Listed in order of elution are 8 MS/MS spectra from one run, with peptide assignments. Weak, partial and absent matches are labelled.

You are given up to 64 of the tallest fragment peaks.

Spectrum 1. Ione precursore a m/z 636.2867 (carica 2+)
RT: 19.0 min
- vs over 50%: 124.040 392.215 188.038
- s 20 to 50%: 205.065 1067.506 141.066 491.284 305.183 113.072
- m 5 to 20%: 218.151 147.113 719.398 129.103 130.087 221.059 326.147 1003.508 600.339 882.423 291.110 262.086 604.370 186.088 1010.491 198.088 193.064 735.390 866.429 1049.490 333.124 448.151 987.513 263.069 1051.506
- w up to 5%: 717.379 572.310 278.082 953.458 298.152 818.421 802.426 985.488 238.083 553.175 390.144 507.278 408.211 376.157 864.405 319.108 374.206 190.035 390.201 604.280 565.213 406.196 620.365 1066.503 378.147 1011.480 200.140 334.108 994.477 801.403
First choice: GM[+15.9949]GGAM[+31.9898]DLVSSAK
ID confidence: 0.90
Not ruled out: none found
Error: +4.3 ppm
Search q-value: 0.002
Protein match: Succinyl-CoA:3-ketoacid coenzyme A transferase 1, mitochondrial (OXCT1, P55809)
Protein positions: 422-434
Residues whose order the peaks leave open: G1-M2
Ions assigned: y1 +K = 147.113; y2 +A = 218.151; y3 +S = 305.183; y4 +S = 392.215; y5 +V = 491.284; y6 +L = 604.370; y7 +D = 719.398; y8 +M[+31.9898] = 882.423; y9 +A = 953.458; y10 +G = 1010.491; y11 +G = 1067.506; b2 +GM[+15.9949] = 205.065; b3 +G = 262.086; b4 +G = 319.108; b5 +A = 390.144; b6 +M[+31.9898] = 553.175; y1-H2O = 129.103; y1-NH3 = 130.087; y2-H2O = 200.140; y4-H2O = 374.206; y11-H2O = 1049.490; b2-CH4SO = 141.066; b3-CH4SO = 198.088; b5-CH4SO = 326.147; a4 = 291.110; int(GGA) = 186.088; int(M[+15.9949]GGA) = 333.124

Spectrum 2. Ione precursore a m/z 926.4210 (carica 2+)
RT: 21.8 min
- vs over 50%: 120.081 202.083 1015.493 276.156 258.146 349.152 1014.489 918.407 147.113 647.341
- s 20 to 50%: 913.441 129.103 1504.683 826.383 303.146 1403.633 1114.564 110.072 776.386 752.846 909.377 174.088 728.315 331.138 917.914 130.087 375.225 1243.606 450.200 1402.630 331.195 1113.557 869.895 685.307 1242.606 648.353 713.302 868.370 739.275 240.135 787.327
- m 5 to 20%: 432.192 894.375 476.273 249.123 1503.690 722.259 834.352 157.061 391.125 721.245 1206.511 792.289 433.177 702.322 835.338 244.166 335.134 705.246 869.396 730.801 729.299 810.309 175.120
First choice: NSFTC[+57.0215]Q[+0.9840]VTHEGNTVEK
ID confidence: 0.99
Not ruled out: none found
Error: +9.2 ppm
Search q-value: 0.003
Residues whose order the peaks leave open: G11-N12
Ions assigned: y1 +K = 147.113; y2 +E = 276.156; y3 +V = 375.225; y4 +T = 476.273; y6 +GN = 647.341; y7 +E = 776.386; y8 +H = 913.441; y9 +T = 1014.489; y10 +V = 1113.557; y11 +Q[+0.9840] = 1242.606; y12 +C[+57.0215] = 1402.630; y13 +T = 1503.690; y15++ +SF = 869.396; b2 +NS = 202.083; b3 +F = 349.152; b4 +T = 450.200; b6 +C[+57.0215]Q[+0.9840] = 739.275; y1-H2O = 129.103; y1-NH3 = 130.087; y2-H2O = 258.146; b3-H2O = 331.138; b4-H2O = 432.192; b4-NH3 = 433.177; b13-NH3++ = 730.801; a2 = 174.088; int(FT) = 249.123; immonium H = 110.072; immonium F = 120.081; y15++ isotope = 869.895; y9 isotope = 1015.493; y11 isotope = 1243.606; y12 isotope = 1403.633

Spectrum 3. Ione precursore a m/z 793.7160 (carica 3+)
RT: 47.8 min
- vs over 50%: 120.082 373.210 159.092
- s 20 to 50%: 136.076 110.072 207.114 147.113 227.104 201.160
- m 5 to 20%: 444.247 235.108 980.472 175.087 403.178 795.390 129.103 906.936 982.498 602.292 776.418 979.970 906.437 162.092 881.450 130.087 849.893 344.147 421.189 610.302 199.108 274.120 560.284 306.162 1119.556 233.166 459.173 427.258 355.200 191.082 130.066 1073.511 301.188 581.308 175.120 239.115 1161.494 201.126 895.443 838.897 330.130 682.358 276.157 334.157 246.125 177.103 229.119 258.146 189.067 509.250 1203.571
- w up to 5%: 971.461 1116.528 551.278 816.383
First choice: FSWFIDDVEVHTAQTHAPEK with a sodium ion in place of a proton (+21.982 Da) (unlocalised)
ID confidence: 0.90
Not ruled out: none found
Ions assigned: y1 +K = 147.113; y2 +E = 276.157; y3 +P = 373.210; y4 +A = 444.247; y5 +H = 581.308; y6 +T = 682.358; y8 +AQ = 881.450; y9 +T = 982.498; y10 +H = 1119.556; y10++ = 560.284; y15++ = 849.893; y16++ +I = 906.437; y17++ +F = 979.970; y19++ +SW = 1116.528; b2 +FS = 235.108; b3 +W = 421.189; b9 = 1161.494; y1-H2O = 129.103; y1-NH3 = 130.087; y2-H2O = 258.146; y3-H2O = 355.200; y10-H2O++ = 551.278; y17-NH3++ = 971.461; b3-H2O = 403.178; a2 = 207.114; int(PE-CO) = 199.108; int(ID-CO) = 201.126; int(PE) = 227.104; int(ID) = 229.119; int(HT) = 239.115; int(SW-CO) = 246.125; int(SW) = 274.120; int(WF-CO) = 306.162; int(DDV) = 330.130; int(WF) = 334.157; int(IDD) = 344.147; immonium H = 110.072; immonium F = 120.082; immonium W = 159.092; y16++ isotope = 906.936; y17++ isotope = 980.472

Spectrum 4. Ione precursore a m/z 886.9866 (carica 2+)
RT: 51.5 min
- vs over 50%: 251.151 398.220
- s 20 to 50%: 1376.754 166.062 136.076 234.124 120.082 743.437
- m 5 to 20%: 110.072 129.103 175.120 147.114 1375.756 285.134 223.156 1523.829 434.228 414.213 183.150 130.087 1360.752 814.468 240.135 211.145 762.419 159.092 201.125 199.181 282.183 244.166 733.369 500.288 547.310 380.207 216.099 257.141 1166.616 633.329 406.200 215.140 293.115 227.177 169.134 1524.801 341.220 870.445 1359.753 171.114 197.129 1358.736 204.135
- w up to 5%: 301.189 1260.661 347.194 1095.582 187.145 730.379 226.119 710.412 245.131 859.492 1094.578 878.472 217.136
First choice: IHFP[+15.9949]LATYAPVISAEK
ID confidence: 0.35
Not ruled out: none found
Ions assigned: y1 +K = 147.114; y3 +AE = 347.194; y4 +S = 434.228; y5 +I = 547.310; y7 +PV = 743.437; y8 +A = 814.468; y13 = 1375.756; b2 +IH = 251.151; b3 +F = 398.220; y1-H2O = 129.103; y1-NH3 = 130.087; y13-NH3 = 1358.736; b3-H2O = 380.207; a2 = 223.156; precursor-NH3++ = 878.472; int(PV-CO) = 169.134; int(PV) = 197.129; int(IS) = 201.125; int(HF-CO) = 257.141; int(HF) = 285.134; int(P[+15.9949]LATYA) = 633.329; immonium H = 110.072; immonium F = 120.082; immonium Y = 136.076

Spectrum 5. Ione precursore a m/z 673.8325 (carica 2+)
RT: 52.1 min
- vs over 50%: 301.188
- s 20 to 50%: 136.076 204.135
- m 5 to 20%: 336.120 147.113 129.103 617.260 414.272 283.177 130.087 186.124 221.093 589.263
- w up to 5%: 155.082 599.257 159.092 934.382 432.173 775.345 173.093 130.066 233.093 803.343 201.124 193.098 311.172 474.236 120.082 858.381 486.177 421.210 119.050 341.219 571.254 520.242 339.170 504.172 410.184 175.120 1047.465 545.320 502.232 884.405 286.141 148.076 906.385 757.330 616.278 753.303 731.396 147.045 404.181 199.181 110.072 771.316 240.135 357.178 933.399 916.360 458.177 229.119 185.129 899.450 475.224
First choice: not identified

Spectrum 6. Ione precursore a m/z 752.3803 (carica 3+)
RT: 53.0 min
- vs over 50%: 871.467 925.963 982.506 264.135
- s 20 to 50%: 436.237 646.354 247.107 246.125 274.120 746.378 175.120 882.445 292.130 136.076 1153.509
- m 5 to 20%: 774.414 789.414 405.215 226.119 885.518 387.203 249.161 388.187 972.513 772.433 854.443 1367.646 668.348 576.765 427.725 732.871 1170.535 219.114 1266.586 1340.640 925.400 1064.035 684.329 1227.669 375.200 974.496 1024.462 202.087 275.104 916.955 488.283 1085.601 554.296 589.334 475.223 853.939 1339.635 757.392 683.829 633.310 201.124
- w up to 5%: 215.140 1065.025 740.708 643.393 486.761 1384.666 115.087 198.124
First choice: QYLSGELEVELTPQGTLAER and a sodium ion in place of a proton (+21.982 Da), position not fixed by the fragments
ID confidence: 0.90
Not ruled out: none found
Protein match: Succinyl-CoA:3-ketoacid coenzyme A transferase 1, mitochondrial (OXCT1, P55809)
Protein positions: 125-144
Ions assigned: y1 +R = 175.120; y3 +AE = 375.200; y4 +L = 488.283; y5 +T = 589.334; y6 +G = 646.354; y7 +Q = 774.414; y8 +P = 871.467; y8++ = 436.237; y9 +T = 972.513; y9++ = 486.761; y10 +L = 1085.601; y13++ +E[+21.9819]VE = 732.871; y14++ +L = 789.414; y15++ +E = 853.939; y16++ +G = 882.445; y17++ +S = 925.963; y18++ +L = 982.506; y19++ +Y = 1064.035; b2 +QY = 292.130; b3 +L = 405.215; b10 = 1170.535; b12 +LT = 1384.666; y7-NH3 = 757.392; y8-NH3 = 854.443; y8-NH3++ = 427.725; y17-H2O++ = 916.955; b2-H2O = 274.120; b2-NH3 = 275.104; b3-H2O = 387.203; b3-NH3 = 388.187; b4-NH3 = 475.223; b8-NH3 = 925.400; b9-NH3 = 1024.462; b10-NH3 = 1153.509; b11-NH3 = 1266.586; b12-NH3 = 1367.646; a2 = 264.135; precursor-H2O+++ = 746.378; int(PQ-CO) = 198.124; int(LS) = 201.124; int(LT) = 215.140; int(PQ) = 226.119; immonium Y = 136.076

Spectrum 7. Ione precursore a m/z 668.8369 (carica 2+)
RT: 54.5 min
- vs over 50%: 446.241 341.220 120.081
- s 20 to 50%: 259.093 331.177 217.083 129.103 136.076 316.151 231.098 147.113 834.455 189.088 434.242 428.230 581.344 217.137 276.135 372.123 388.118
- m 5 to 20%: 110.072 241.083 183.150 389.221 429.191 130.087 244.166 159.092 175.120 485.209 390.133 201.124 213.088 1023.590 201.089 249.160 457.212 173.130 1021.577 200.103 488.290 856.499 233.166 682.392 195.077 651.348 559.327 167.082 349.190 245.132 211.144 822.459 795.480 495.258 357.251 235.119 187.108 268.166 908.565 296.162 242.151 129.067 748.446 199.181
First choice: EEMIFQIPW[+15.9949]K
ID confidence: 0.75
Not ruled out: none found
Ions assigned: y1 +K = 147.113; y2 +W[+15.9949] = 349.190; y3 +P = 446.241; y4 +I = 559.327; y6 +FQ = 834.455; b2 +EE = 259.093; b3 +M = 390.133; y1-H2O = 129.103; y1-NH3 = 130.087; y2-H2O = 331.177; y3-H2O = 428.230; b2-H2O = 241.083; b3-H2O = 372.123; b4-H2O = 485.209; a2 = 231.098; int(IFQ) = 389.221; immonium F = 120.081; immonium W = 159.092

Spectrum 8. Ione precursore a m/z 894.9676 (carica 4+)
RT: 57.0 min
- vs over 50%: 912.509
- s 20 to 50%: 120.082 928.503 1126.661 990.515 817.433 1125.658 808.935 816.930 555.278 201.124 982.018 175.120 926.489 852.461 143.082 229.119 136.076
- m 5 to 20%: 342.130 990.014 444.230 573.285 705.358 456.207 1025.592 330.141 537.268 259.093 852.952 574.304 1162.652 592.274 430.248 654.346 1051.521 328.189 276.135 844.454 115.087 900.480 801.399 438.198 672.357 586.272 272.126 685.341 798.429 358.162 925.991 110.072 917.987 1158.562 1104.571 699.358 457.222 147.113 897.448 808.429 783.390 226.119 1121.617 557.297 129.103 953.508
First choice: no reliable match

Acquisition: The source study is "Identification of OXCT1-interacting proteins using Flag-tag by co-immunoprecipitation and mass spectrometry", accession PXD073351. The sample derives from Homo sapiens. The study asks how the ketone body enzyme OXCT1, which enters the nucleus after glucose deprivation, acts in liver cancer cells and affects immunotherapy response. Flag-tagged OXCT1 or empty vector was expressed in Huh7 cells with or without glucose deprivation, and interacting proteins were identified by Flag immunoprecipitation and mass spectrometry. Flag immunoprecipitation from Huh7 cells, Flag peptide elution, SDS-PAGE with Coomassie staining, band excision, TCEP reduction, iodoacetamide alkylation, in-gel trypsin digestion; LC-MS/MS on Q Exactive HF-X. Experimental condition: strain: Huh7; material: cells; extract: Flag immunoprecipitate, in-gel trypsin digest. Cleavage enzyme: trypsin. MS instrument: Q Exactive HF-X | fragmentation: HCD.